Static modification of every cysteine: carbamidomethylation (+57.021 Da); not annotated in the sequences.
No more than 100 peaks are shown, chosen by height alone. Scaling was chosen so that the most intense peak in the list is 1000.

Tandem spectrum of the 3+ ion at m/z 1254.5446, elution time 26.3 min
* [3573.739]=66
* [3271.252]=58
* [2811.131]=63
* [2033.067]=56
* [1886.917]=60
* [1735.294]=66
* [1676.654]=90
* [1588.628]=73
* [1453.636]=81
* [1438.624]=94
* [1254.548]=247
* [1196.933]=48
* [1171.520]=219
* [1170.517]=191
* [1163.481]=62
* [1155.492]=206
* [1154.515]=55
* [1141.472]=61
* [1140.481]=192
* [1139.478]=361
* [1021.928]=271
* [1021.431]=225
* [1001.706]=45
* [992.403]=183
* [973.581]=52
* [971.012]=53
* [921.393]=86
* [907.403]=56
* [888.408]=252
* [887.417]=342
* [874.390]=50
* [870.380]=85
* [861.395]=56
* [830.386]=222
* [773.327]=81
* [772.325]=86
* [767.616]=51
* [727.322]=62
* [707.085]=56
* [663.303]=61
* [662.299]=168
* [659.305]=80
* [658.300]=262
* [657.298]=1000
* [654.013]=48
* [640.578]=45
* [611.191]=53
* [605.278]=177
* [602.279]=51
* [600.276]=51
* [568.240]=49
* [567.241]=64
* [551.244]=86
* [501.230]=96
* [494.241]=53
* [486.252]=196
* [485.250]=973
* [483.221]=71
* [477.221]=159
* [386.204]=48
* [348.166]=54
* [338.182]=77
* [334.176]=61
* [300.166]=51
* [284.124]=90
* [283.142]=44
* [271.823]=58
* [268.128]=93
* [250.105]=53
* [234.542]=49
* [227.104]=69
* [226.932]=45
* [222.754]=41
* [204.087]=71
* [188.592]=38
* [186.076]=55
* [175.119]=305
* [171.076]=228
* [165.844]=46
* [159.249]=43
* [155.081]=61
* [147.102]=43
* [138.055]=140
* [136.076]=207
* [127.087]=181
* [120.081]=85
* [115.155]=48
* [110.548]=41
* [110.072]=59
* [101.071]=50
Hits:
* GPQGHQGPAGP[Oxidation]P[Oxidation]GP[Oxidation]P[Oxidation]GPP[Oxidation]GP[Oxidation]PGVSGGGYDFGYDGDFYR 0.35
* GPQGHQGPAGP[Oxidation]P[Oxidation]GP[Oxidation]P[Oxidation]GP[Oxidation]PGPP[Oxidation]GVSGGGYDFGYDGDFYR 0.35
Fragment ions, assuming the first:
101.071,immonium Q
110.072,immonium H
120.081,immonium F
127.087,a(2)
136.076,immonium Y
155.081,b(2)
171.076,internal-GP[Oxidation]
175.119,y(1)
227.104,internal-P[Oxidation]P[Oxidation]
268.128,internal-P[Oxidation]GP
283.142,b(3)
284.124,internal-GP[Oxidation]P[Oxidation]
338.182,y(2)
477.221,b(5)
485.250,y(3)
486.252,y(3) 13C
551.244,internal-P[Oxidation]GP[Oxidation]P[Oxidation]GP
567.241,internal-P[Oxidation]P[Oxidation]GP[Oxidation]P[Oxidation]G
568.240,internal-P[Oxidation]P[Oxidation]GP[Oxidation]P[Oxidation]G 13C
600.276,y(4)
605.278,b(6)
657.298,y(5)
658.300,y(5) 13C
659.305,y(5) 13C2
662.299,b(7)
663.303,b(7) 13C
727.322,b(16)++
772.325,y(6)
773.327,y(6) 13C
830.386,b(9)
870.380,b(10)-NH3
887.417,b(10)
992.403,y(8)
1021.431,y(19)++
1021.928,y(19)++ 13C
1139.478,y(9)
1140.481,y(9) 13C
1170.517,b(13)
1171.520,b(13) 13C
1254.548,prec+++
1453.636,b(16)
1588.628,y(14)

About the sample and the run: Sample source (organism): Homo sapiens. Dupuytren's disease tissue (cord and nodule) and normal palmar fascia from surgical patients were cultured as explants with heavy lysine labelling, and tissue extracts were analysed by label-free proteomics to compare matrisomal protein composition. Tissue was processed with or without a chondroitinase ABC pretreatment step before sequential guanidine and RapiGest extraction. Conditions of this sample: material: normal palmar fascia explant tissue; clinical group: normal (carpal tunnel surgery control). Digestion was done with trypsin. These spectra were measured on Q Exactive.